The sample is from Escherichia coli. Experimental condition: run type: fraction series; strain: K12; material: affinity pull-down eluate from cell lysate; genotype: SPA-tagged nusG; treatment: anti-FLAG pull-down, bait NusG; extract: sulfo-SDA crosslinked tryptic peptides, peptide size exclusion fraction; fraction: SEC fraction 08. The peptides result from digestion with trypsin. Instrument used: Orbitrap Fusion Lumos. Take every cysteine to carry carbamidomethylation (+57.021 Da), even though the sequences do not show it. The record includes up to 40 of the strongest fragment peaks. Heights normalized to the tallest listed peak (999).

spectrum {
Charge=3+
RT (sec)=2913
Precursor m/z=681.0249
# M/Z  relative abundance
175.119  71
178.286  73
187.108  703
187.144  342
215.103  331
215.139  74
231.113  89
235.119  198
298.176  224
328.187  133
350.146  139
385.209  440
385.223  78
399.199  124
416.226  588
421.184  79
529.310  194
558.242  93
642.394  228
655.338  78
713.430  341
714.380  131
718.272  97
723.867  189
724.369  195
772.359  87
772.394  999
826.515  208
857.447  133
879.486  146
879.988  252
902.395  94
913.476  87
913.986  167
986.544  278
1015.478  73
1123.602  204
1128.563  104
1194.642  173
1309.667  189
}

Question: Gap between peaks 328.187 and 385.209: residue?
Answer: Subtraction gives 57.022, which matches the residue mass of glycine (G) (57.021).

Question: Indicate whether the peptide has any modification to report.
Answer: Negative.

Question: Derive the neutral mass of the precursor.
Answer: Mass (neutral) 2040.053 Da, computed as (m/z − 1.00728) × 3.

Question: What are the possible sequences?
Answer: DVLGIPHDAHCLALLPGSR
Confidence in the match: near certain, 99%

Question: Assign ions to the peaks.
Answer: y14^2 772.394; a2 187.108; y4 416.226; b4 385.209; y7 713.430; b2 215.103; y9 986.544; y6 642.394; y8 826.515; y10 1123.602; internal PH 235.119; y13^2 iso1 724.369; y5 529.310; y13^2 723.867; y12 1309.667; y11 1194.642; y17^2 913.986; internal PHD 350.146; y16^2 857.447; b3 328.187; y4-NH3 399.199; internal PHDAHC 718.272; internal PHDAH 558.242; internal PHDA 421.184; y12^2 655.338; y1 175.119

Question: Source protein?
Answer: Lipid-A-disaccharide synthase (lpxB, P10441), residues 183 to 201.

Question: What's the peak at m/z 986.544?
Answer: Peak at m/z 986.544, assigned y9: the last 9 residues (CLALLPGSR), charge 1+.

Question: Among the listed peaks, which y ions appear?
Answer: y1, y4, y5, y6, y7, y8, y9, y10, y11, y12, y13, y14, y16 and y17.